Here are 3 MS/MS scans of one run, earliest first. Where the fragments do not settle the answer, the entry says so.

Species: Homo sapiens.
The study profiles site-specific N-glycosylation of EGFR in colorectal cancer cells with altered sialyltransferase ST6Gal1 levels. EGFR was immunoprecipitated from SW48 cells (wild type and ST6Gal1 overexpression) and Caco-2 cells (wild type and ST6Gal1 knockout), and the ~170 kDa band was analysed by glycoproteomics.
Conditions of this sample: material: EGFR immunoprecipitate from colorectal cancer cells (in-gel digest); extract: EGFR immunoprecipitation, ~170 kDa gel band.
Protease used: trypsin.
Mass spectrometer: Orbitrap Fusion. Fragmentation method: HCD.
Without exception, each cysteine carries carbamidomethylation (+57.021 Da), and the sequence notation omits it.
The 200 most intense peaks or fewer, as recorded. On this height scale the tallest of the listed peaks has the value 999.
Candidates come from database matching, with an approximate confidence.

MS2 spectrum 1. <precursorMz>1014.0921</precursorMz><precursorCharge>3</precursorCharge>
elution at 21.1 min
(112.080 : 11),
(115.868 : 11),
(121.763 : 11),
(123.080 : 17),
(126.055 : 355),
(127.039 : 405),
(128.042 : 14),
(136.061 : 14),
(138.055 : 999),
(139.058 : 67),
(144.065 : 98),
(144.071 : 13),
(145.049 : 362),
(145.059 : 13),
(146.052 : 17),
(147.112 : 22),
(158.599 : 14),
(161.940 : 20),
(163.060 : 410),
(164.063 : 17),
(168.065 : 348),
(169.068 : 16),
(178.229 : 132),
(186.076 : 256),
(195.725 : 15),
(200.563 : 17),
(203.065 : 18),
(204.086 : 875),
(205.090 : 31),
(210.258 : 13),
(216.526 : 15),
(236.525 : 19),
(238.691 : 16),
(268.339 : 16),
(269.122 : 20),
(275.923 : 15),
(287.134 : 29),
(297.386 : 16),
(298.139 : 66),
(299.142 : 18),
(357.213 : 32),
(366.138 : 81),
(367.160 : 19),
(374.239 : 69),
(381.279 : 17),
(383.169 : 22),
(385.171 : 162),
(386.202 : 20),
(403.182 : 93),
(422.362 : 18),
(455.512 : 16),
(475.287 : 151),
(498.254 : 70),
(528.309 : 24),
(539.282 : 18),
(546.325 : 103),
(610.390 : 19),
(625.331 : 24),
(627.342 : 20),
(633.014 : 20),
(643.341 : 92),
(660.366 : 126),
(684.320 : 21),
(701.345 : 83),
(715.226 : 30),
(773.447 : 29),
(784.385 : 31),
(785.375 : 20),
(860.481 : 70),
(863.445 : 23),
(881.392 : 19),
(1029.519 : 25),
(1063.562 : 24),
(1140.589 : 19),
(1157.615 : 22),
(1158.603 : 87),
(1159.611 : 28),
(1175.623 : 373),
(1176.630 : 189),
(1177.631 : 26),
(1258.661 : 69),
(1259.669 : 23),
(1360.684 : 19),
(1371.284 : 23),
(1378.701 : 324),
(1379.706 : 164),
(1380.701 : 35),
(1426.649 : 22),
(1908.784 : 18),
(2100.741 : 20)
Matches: {"DSLSIN(HexNAc2Hex9)ATNIK": "probable"}
Modified residues: an N-glycan of composition HexNAc2Hex9 on N6 | Formula: C119H202N16O74 | Precursor mass error: +0.3 ppm | Explained intensity: 67% | Bond coverage: 8 of 10 | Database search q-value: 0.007
Identified fragments: 138.055 -> ox HexNAc fragment; 204.086 -> ox HexNAc; 1175.623 -> Y0+; 168.065 -> ox HexNAc-2H2O; 1378.701 -> Y1+; 186.076 -> ox HexNAc-H2O; 1176.630 -> Y0+ 13C; 1379.706 -> Y1+ 13C; 385.171 -> b4-H2O+; 475.287 -> y4+; 660.366 -> y6+; 546.325 -> y5+; 144.065 -> ox HexNAc fragment; 403.182 -> b4+; 643.341 -> y6-NH3+; 701.345 -> b7+; 366.138 -> ox HexHexNAc; 860.481 -> y8+; 498.254 -> b5-H2O+; 374.239 -> y3+; 139.058 -> ox HexNAc fragment 13C; 298.139 -> b3-H2O+; 1380.701 -> Y1+ 13C2; 357.213 -> y3-NH3+; 205.090 -> ox HexNAc 13C; 784.385 -> b8-H2O+; 773.447 -> y7+; 287.134 -> int NAT; 1177.631 -> Y0+ 13C2; 1029.519 -> b10+; 528.309 -> y5-H2O+; 147.112 -> y1+; 684.320 -> b7-NH3+; 386.202 -> int SINA; 269.122 -> int NAT-H2O; 203.065 -> b2+; 299.142 -> b3-H2O+ 13C; 169.068 -> ox HexNAc-2H2O 13C

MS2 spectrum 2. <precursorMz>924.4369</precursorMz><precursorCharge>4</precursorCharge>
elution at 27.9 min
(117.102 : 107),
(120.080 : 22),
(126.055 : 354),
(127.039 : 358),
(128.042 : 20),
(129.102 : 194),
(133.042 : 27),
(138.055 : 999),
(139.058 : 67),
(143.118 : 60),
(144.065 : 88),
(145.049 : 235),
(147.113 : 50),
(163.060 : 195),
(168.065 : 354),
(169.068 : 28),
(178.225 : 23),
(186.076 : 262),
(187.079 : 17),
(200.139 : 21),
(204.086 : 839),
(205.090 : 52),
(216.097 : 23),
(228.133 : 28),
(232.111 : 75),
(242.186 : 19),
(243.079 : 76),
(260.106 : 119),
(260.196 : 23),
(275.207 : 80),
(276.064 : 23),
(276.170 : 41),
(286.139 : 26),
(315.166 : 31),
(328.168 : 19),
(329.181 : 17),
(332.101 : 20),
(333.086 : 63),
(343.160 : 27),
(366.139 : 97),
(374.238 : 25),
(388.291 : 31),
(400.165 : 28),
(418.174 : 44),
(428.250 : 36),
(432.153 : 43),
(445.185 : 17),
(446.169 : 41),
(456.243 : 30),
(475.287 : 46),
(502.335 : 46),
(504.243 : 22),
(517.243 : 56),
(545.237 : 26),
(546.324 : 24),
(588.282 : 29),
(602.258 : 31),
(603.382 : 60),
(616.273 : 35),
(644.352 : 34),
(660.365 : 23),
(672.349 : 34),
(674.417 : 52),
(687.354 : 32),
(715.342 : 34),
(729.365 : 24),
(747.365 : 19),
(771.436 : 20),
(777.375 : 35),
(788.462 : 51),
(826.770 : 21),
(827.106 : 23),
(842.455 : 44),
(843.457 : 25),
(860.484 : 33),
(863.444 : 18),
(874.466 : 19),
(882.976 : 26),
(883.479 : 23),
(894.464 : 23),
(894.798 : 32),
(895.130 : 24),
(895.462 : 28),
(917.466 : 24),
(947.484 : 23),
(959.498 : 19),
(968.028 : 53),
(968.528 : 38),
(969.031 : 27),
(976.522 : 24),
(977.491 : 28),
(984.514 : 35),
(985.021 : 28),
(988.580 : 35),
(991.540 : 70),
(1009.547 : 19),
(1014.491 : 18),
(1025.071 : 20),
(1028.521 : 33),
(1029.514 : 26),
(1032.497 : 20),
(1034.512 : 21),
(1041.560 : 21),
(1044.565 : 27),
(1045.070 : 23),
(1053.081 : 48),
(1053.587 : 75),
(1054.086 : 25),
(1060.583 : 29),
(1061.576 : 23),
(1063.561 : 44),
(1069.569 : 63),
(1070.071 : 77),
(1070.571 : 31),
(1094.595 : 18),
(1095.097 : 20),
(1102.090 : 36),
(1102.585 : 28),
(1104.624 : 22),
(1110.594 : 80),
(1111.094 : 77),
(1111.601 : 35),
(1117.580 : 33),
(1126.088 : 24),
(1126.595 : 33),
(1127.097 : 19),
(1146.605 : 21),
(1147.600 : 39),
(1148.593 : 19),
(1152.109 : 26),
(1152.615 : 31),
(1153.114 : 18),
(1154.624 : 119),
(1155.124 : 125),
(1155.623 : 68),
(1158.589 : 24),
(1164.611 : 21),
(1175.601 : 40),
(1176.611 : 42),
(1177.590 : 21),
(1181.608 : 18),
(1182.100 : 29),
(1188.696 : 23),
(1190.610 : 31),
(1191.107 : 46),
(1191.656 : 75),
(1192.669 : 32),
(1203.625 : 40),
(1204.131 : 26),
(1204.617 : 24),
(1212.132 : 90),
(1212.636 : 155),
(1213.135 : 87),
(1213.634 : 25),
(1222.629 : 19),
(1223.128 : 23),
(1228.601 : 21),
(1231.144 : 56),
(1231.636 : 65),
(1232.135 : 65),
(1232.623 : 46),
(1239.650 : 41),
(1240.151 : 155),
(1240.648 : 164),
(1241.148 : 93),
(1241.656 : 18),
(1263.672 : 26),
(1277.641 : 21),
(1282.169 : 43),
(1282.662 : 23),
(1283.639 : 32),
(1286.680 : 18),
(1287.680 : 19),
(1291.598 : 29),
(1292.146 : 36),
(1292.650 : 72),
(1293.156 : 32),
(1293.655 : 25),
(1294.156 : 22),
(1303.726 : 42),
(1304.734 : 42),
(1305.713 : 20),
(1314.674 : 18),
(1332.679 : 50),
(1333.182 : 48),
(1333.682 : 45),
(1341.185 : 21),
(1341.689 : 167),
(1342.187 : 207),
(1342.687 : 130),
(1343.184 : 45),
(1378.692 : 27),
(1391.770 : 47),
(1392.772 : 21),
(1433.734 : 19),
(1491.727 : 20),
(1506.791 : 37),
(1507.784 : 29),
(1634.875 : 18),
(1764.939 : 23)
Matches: unidentified

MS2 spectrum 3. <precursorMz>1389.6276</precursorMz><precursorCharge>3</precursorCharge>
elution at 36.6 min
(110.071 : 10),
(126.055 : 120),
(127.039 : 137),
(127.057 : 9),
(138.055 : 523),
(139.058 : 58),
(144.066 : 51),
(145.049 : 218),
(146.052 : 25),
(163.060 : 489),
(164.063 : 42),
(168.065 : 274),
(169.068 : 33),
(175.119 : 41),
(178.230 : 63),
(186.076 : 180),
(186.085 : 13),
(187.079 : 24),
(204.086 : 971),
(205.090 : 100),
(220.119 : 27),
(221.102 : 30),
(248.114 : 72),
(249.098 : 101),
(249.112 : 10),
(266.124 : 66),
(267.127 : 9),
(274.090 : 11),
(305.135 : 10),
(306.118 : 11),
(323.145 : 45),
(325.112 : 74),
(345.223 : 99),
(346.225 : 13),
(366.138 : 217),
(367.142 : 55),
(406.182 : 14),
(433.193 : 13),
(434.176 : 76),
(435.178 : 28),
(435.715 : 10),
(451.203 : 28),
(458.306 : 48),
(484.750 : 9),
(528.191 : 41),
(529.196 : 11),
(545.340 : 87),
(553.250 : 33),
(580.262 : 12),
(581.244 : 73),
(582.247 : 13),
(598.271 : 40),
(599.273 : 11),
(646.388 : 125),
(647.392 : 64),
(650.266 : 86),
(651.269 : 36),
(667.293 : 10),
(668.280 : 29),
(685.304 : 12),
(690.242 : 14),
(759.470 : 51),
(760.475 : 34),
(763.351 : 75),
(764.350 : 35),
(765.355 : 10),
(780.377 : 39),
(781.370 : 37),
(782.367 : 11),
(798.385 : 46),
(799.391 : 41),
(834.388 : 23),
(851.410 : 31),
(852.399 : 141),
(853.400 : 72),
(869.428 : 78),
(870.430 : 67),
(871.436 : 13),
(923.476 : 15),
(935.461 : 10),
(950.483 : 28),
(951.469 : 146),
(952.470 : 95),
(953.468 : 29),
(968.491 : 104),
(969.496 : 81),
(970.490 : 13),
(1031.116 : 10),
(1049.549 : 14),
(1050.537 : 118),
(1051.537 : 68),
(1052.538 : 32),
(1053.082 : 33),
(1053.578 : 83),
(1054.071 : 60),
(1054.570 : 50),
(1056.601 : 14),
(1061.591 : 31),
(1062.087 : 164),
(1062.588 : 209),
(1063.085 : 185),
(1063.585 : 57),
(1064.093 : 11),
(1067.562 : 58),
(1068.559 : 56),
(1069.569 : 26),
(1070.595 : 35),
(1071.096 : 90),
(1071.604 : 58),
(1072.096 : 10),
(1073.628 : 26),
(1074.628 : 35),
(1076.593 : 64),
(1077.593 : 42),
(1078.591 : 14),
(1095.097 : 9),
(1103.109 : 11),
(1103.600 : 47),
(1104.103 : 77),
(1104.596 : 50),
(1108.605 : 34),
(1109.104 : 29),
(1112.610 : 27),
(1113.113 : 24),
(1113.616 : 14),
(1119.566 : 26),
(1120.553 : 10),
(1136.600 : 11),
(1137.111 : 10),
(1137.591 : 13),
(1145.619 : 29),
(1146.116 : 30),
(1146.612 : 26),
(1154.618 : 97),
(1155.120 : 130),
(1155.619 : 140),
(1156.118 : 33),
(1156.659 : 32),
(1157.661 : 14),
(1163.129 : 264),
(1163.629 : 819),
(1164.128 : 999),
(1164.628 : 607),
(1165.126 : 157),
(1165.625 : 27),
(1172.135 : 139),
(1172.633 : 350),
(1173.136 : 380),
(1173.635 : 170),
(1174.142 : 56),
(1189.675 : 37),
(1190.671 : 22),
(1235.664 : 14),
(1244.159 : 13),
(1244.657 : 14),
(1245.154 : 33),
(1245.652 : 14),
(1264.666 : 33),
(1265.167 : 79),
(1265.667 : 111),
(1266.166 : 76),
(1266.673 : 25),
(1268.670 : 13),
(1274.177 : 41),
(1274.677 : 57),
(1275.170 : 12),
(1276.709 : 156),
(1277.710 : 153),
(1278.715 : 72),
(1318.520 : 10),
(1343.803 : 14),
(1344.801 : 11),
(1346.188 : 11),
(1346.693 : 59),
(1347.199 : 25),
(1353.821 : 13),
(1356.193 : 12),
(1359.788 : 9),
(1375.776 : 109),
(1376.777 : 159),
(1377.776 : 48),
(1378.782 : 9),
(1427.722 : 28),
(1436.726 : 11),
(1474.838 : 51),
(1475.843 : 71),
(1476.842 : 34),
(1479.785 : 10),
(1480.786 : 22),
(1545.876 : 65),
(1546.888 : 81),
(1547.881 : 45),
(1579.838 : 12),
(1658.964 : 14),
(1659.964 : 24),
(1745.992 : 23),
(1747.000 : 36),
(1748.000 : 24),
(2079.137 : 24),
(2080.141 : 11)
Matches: {"QHGQFSLAVVSLNITSLGLR with an N-glycan of about 2027 Da, composition not settled": "probable"}
Identified fragments: 204.086 -> ox HexNAc; 138.055 -> ox HexNAc fragment; 1173.136 -> Y1++ 13C2; 1172.633 -> Y1++ 13C; 168.065 -> ox HexNAc-2H2O; 366.138 -> ox HexHexNAc; 186.076 -> ox HexNAc-H2O; 1173.635 -> Y1++ 13C3; 951.469 -> b9-NH3+; 852.399 -> b8-NH3+; 1172.135 -> Y1++; 646.388 -> y6+; 1050.537 -> b10-NH3+; 968.491 -> b9+; 249.098 -> b2-NH3+; 205.090 -> ox HexNAc 13C; 345.223 -> y3+; 952.470 -> b9-NH3+ 13C; 545.340 -> y5+; 969.496 -> b9+ 13C; 869.428 -> b8+; 434.176 -> b4-NH3+; 581.244 -> b5-NH3+; 248.114 -> b2-H2O+; 853.400 -> b8-NH3+ 13C; 1051.537 -> b10-NH3+ 13C; 870.430 -> b8+ 13C; 266.124 -> b2+; 647.392 -> y6+ 13C; 1067.562 -> b10+; 139.058 -> ox HexNAc fragment 13C; 1068.559 -> b10+ 13C; 367.142 -> ox HexHexNAc 13C; 144.066 -> ox HexNAc fragment; 759.470 -> y7+; 458.306 -> y4+; 798.385 -> b7+; 323.145 -> b3+; 175.119 -> y1+; 528.191 -> ox Hex2HexNAc; 799.391 -> b7+ 13C; 598.271 -> b5+; 780.377 -> b7-H2O+; 1070.595 -> Y0++; 1074.628 -> y10+ 13C; 760.475 -> y7+ 13C; 169.068 -> ox HexNAc-2H2O 13C; 1052.538 -> b10-NH3+ 13C2; 851.410 -> b8-H2O+; 953.468 -> b9-NH3+ 13C2; 668.280 -> b6-NH3+; 950.483 -> b9-H2O+; 435.178 -> b4-NH3+ 13C; 451.203 -> b4+; 1069.569 -> b10+ 13C2; 1073.628 -> y10+; 187.079 -> ox HexNAc-H2O 13C; 1049.549 -> b10-H2O+; 1056.601 -> y10-NH3+; 186.085 -> int GQ; 582.247 -> b5-NH3+ 13C; 346.225 -> y3+ 13C; 871.436 -> b8+ 13C2; 433.193 -> b4-H2O+; 580.262 -> b5-H2O+; 529.196 -> ox Hex2HexNAc 13C; 599.273 -> b5+ 13C; 267.127 -> b2+ 13C